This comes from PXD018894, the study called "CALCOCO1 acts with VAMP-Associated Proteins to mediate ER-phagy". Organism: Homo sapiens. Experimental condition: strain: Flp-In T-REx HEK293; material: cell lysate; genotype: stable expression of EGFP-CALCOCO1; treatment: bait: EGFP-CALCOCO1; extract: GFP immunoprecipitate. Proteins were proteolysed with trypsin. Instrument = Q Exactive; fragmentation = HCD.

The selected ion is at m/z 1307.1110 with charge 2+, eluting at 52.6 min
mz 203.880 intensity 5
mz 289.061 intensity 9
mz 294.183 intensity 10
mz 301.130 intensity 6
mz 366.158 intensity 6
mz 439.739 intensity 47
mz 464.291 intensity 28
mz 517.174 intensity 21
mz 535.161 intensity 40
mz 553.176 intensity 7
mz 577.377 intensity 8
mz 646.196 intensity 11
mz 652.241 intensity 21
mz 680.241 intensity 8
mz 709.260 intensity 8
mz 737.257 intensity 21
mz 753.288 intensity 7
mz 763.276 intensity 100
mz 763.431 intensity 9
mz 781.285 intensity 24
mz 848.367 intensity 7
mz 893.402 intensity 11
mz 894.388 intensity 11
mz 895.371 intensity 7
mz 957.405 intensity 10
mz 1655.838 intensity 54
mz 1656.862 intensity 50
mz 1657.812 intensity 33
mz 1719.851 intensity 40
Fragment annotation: 294.183 is y2, 464.291 is y4, 517.174 is b4, 553.176 is internal C(triox)HYT, 577.377 is y5, 652.241 is a5, 680.241 is b5, 753.288 is a6, 763.276 is b6-H2O, 781.285 is b6, 1719.851 is y16
Putative IDs:
* VEC(triox)HYTLPPGTM(ox)PSASDWIGIFK [less likely, 30%]